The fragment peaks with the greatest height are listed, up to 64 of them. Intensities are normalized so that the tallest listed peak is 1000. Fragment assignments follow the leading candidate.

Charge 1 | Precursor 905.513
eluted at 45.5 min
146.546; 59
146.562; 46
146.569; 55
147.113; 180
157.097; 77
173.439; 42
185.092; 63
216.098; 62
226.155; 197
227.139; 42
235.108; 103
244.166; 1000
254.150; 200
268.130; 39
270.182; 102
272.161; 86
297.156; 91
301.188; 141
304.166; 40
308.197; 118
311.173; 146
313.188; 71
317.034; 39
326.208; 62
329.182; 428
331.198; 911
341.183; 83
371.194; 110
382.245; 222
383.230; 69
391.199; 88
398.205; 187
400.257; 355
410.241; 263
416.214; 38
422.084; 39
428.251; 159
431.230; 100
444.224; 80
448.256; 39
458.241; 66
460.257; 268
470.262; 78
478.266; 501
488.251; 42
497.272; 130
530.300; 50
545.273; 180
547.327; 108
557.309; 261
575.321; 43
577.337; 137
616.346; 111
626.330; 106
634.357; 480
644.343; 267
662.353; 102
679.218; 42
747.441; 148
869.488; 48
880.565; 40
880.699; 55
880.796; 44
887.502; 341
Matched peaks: 147.113 [y1]; 244.166 [y2]; 331.198 [y3]; 478.266 [y4]; 577.337 [y5]; 634.357 [y6]; 747.441 [y7]; 272.161 [b3]; 329.182 [b4]; 428.251 [b5]; 575.321 [b6]; 662.353 [b7]; 226.155 [y2-H2O]; 313.188 [y3-H2O]; 460.257 [y4-H2O]; 616.346 [y6-H2O]; 311.173 [b4-H2O]; 410.241 [b5-H2O]; 557.309 [b6-H2O]; 644.343 [b7-H2O]; 301.188 [a4]; 400.257 [a5]; 547.327 [a6]; 887.502 [p-H2O]; 157.097 [internal-GV]; 185.092 [internal-SP]; 235.108 [internal-FS]; 270.182 [internal-LGV]; 304.166 [internal-GVF]; 391.199 [internal-GVFS]; 431.230 [internal-VFSP]
Peptide call: GTLGVFSPK
Estimated confidence: confident, 99%
Competing matches: none
Theoretical neutral mass: 904.5018 Da
Explained intensity: 74%
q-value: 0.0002
Measured neutral mass: 904.506 Da
Stretches of unproven order: G1-T2

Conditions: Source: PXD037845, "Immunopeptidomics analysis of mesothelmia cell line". The biological material was derived from Homo sapiens. No protease was used to prepare these peptides. The mass spectrometer was Orbitrap Fusion.